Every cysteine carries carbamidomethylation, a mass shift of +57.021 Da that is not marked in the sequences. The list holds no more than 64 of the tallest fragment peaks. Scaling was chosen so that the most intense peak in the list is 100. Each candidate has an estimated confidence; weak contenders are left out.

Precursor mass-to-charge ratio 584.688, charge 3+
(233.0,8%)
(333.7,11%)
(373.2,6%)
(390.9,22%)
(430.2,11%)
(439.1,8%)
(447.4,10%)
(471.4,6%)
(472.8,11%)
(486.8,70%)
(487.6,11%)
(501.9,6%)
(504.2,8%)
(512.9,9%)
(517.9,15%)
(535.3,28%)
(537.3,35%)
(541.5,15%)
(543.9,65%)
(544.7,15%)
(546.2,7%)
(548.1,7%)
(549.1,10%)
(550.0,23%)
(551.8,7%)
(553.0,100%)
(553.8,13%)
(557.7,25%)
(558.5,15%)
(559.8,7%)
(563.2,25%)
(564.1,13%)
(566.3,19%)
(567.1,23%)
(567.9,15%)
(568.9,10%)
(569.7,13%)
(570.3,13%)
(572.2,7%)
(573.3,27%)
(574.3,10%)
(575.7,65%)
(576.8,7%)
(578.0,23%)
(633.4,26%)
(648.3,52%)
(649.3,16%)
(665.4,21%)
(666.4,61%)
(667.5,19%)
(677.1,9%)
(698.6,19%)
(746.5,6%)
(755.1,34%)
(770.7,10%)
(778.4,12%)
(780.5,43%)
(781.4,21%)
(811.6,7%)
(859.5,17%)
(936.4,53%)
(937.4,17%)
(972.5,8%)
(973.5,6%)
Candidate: IAHGGVIPNINPVLLPK (prob. 50%) / IAHGGVLPNINPVLLPK (prob. 50%)
I/L variants: identical fragment masses.
Measured neutral mass: 1751.042 Da
Ions assigned (best match): y6 666.4 | y7 +N 780.5 | y7^2 390.9 | y8^2 +I 447.4 | y9^2 +N 504.2 | y10^2 +P 553.0 | b6 535.3 | b7 +I 648.3 | b8^2 +P 373.2 | b9 +N 859.5 | b9^2 430.2 | b10 +I 972.5 | b10^2 486.8 | b11^2 +N 543.9 | b14^2 +PVL 698.6 | b15^2 +L 755.1 | b7 M+1 649.3 | y6 M+1 667.5 | y7 M+1 781.4 | b10 M+1 973.5

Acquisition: The proteins underwent trypsin digestion. For these spectra the fragmentation method was CID. Fragment tolerance: 0.5 m/z.